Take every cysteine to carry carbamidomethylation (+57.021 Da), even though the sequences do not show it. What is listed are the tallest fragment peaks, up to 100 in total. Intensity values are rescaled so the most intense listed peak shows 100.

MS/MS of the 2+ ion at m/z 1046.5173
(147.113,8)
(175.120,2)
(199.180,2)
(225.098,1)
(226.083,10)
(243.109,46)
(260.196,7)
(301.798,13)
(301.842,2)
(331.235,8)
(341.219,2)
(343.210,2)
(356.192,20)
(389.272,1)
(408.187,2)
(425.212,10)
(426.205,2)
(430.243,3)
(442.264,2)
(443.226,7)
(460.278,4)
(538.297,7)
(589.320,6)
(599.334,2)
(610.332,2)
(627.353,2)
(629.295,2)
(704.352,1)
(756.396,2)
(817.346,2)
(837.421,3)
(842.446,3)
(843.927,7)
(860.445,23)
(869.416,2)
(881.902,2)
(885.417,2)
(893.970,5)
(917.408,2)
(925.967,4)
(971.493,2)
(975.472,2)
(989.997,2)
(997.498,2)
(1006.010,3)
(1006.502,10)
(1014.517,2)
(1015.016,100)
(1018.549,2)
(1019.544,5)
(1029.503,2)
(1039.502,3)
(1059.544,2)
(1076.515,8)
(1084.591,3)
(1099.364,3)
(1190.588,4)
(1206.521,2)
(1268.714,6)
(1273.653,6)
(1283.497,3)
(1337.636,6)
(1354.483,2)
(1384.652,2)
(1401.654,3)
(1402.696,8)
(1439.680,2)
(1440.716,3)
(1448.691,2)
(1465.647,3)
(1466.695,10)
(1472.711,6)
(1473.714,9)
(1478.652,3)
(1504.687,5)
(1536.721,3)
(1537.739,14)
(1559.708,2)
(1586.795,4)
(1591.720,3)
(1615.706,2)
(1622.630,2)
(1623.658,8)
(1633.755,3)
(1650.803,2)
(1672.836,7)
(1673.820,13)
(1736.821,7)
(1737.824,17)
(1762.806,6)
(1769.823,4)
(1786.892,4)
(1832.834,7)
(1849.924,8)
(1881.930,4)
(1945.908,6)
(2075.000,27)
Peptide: NQISLAEM[Oxidation]ITDRDEEALK [99%]
Bonds covered: 15 of 17; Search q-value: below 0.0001; Source protein: Nucleosome assembly protein (SMACR_04506, A0A8S9A309); Species: Sordaria macrospora; Measured neutral mass: 2091.020 Da; Residues the ladder does not order: N1-Q2, M8-I9
Fragment assignments: 243.11 is b(2), 860.45 is y(7), 356.19 is b(3), 226.08 is b(2)-NH3, 425.21 is b(4)-H2O, 1076.52 is y(9), 147.11 is y(1), 331.24 is y(3), 1849.92 is y(16), 538.30 is b(5)-H2O, 260.20 is y(2), 1832.83 is b(16), 1672.84 is y(15)-CH4SO, 1736.82 is y(15), 443.23 is b(4), 1945.91 is b(17), 589.32 is y(5), 460.28 is y(4), 1881.93 is b(17)-CH4SO, 842.45 is y(7)-H2O, 1536.72 is y(13), 1615.71 is b(14)-NH3, 1014.52 is precursor-CH4SO++, 975.47 is y(8), 885.42 is b(8)-H2O, 627.35 is b(6), 426.21 is b(4)-NH3, 756.40 is b(7), 442.26 is y(4)-H2O, 704.35 is y(6), 225.10 is b(2)-H2O

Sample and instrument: Taxonomy: Sordaria macrospora. Conditions of this sample: strain: R19027 (wild type); genotype: wild type; genome: PRJNA391581; material: mycelium; time: 7 days; medium: BMM liquid medium; method: trypsin digestion, pH 8. Peptides were produced with trypsin as the protease.